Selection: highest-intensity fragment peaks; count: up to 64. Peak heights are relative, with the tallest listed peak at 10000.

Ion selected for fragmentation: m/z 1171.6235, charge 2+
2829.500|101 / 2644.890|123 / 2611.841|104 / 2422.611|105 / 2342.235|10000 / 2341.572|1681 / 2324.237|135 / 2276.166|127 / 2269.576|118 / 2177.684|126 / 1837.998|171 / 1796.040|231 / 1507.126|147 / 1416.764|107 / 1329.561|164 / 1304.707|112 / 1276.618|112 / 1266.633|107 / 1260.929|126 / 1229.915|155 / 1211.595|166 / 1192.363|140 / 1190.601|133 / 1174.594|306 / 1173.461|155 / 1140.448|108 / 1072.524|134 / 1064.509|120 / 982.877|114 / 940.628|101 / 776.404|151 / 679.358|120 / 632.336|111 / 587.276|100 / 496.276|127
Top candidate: NLYQLSNLGIPGVWAFHIGSR, 0.60; or something unlisted, 0.40
Ions assigned:
m/z 2342.235: parent
m/z 632.336: b5

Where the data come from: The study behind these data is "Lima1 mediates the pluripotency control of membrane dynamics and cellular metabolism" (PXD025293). The sample was obtained from Mus musculus. Sample details: treatment: proximity-dependent biotinylation of Lima1 interactors; extract: anti-biotin antibody enrichment of biotinylated peptides. Protease: trypsin. The data come from timsTOF Pro. Charge deconvolution was applied to those fragments whose charge was readable.